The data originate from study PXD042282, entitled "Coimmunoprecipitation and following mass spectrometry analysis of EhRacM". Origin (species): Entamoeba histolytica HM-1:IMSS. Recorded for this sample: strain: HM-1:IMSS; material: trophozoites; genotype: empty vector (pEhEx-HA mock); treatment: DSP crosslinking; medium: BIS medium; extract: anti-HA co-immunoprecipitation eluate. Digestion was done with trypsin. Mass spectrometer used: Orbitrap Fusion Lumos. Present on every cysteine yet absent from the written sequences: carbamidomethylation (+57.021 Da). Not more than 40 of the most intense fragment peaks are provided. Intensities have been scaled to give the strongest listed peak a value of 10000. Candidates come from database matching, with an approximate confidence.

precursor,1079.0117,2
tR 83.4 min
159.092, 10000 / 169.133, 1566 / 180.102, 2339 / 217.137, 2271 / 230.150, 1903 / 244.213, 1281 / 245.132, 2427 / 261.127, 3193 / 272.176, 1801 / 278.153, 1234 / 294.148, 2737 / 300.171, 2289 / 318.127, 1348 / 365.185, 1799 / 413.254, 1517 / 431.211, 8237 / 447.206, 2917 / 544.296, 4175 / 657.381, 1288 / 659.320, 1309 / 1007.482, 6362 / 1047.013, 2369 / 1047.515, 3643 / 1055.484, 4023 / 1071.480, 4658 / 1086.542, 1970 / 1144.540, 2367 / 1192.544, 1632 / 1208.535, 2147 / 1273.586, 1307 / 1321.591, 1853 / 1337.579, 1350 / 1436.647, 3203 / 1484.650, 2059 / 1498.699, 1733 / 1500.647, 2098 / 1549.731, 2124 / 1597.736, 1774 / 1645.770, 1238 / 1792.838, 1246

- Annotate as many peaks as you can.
  y2+ 294.148, y3+ 365.185, y5+ 659.320, y9+ 1071.480, y10+ 1208.535, y11+ 1337.579, y12+ 1500.647, b2+ 245.132, b3+ 431.211, b4+ 544.296, b5+ 657.381, b8+ 1086.542, b12+ 1498.699, b13+ 1645.770, b14+ 1792.838, y2-CH4SO+ 230.150, y9-CH4SO+ 1007.482, y10-CH4SO+ 1144.540, y11-CH4SO+ 1273.586, y12-CH4SO+ 1436.647, y13-CH4SO+ 1549.731, a2+ 217.137, precursor-CH4SO++ 1047.013, int WL-CO 272.176, int WL 300.171, int MW 318.127, int WLL 413.254, imm. W 159.092, precursor-CH4SO++ 13C 1047.515

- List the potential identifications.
  IMWLLYEHPEADFFAM(ox)K, secure

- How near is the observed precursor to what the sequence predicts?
  The calculated m/z is 1079.0128, so the error is -1.0 ppm.

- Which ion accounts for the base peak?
  It is imm. W at m/z 159.092: the immonium ion of tryptophan.

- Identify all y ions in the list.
  y2, y3, y5, y9, y10, y11 and y12.